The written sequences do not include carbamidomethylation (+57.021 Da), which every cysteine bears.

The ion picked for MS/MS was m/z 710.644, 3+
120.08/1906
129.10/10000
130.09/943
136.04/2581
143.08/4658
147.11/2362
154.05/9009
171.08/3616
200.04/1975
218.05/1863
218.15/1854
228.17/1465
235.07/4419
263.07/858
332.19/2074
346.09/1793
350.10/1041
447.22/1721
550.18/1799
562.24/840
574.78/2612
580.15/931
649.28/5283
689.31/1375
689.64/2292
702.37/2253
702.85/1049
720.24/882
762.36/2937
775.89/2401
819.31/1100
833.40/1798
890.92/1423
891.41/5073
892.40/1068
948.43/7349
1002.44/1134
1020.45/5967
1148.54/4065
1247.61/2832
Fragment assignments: y1+ +K = 147.11, y2+ +A = 218.15, y3+ +N = 332.19, y4+ +D = 447.22, y5+ +D = 562.24, y6+ +S = 649.28, y7+ +I = 762.36, y8+ +E = 891.41, y9+ +E = 1020.45, y10+ +K = 1148.54, y10++ = 574.78, y11+ +V = 1247.61, y14++ +FGV = 775.89, y15++ +D = 833.40, y16++ +D = 890.92, y17++ +D = 948.43, b2+ +SM(+15.99) = 235.07, b3+ +D = 350.10, b5+ +DD = 580.15, y1-H2O+ = 129.10, y1-NH3+ = 130.09, y9-H2O+ = 1002.44, b2-CH4SO+ = 171.08, b7-CH4SO+ = 720.24, b8-CH4SO+ = 819.31, precursor-CH4SO+++ = 689.31, internal-VK = 228.17, internal-M(+15.99)D = 263.07, internal-DDD = 346.09, imm(F) = 120.08, precursor-CH4SO+++ 13C = 689.64
Call: SM(+15.99)DDDFGVVKEEISDDNAK (0.99)
Modified residues: oxidation on M2
Monoisotopic mass: 2128.9107 Da
Share of listed intensity explained: 76%
Protein: Segment polarity protein dishevelled homolog DVL-3 (DVL3, Q92997)
Residues: 48-66
Organism: Homo sapiens
Order taken from the database: S1-M2, F6-V8

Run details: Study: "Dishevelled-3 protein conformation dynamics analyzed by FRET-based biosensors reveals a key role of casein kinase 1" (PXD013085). Derived from Homo sapiens. Conditions of this sample: strain: HEK293; material: immunoprecipitated FLAG-DVL3 gel band from cells; genotype: FLAG-DVL3 overexpression; extract: TiO2 phosphopeptide enrichment; method: nanoLC-MS/MS DDA HCD, 65 min gradient. Proteins were cut into peptides with trypsin. Frag. method: HCD.